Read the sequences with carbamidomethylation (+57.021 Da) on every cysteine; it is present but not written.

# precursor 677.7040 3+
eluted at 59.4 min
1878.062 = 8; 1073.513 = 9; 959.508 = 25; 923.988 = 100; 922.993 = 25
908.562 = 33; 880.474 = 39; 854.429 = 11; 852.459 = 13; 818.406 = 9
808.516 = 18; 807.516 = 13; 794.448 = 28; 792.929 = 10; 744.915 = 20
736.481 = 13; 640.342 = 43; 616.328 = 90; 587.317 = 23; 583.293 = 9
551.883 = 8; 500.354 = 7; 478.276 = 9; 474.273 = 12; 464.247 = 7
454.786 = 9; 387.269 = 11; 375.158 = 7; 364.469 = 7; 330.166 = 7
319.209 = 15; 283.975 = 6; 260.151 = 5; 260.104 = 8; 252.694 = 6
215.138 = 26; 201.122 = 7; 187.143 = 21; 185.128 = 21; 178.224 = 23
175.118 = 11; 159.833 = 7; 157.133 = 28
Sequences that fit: {"LASGDVNKVAEVVRDLW(kyn)R": 0.40, "anything else": 0.60}
Precursor neutral mass: 2030.090 Da
Matched peaks: a2 = 157.133, y1 = 175.118, b2 = 185.128, y7(2+) = 474.273, y3 = 478.276, y15(3+) = 587.317, y16(3+) = 616.328, y12(2+) = 744.915, y13(2+) = 794.448, y15(2+) = 880.474, y16(2+) = 923.988, y17(2+) = 959.508

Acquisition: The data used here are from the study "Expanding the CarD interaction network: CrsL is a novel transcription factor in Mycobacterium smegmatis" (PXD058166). Biological source: Mycolicibacterium smegmatis. Conditions of this sample: material: cells; genotype: CarD-FLAG; treatment: anhydrotetracycline induction; dose: 1 ng/mL anhydrotetracycline; time: exponential phase (6 h); medium: Middlebrook 7H9 with 0.2% glycerol and 0.05% Tween 80; extract: anti-FLAG immunoprecipitation eluate. Proteins were cut into peptides with trypsin. The mass spectrometer used was Orbitrap Fusion Lumos, with HCD as the fragmentation method.